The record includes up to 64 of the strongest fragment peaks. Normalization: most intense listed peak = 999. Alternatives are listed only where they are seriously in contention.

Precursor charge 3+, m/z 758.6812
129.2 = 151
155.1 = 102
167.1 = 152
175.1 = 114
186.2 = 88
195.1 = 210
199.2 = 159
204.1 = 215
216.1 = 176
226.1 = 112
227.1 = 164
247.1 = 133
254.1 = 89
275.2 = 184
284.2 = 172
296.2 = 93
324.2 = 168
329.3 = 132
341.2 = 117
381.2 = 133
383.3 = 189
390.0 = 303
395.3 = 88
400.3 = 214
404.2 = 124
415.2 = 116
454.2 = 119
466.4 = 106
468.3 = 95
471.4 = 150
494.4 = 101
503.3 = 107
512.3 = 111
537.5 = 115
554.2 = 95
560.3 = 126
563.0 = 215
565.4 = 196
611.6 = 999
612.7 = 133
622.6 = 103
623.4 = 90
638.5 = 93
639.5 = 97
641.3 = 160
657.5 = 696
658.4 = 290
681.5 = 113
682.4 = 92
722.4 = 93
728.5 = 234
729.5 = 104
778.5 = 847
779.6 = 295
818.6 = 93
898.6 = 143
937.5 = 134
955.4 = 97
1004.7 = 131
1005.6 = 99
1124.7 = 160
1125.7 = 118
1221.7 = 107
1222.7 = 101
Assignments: no assignments
Proposed sequence: not identified
Precursor neutral mass: 2273.022 Da

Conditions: Sample origin: Mus musculus. The experiment used Orbitrap Fusion Lumos as its mass spectrometer. Low-resolution MS/MS; allow 0.5 m/z on fragment masses.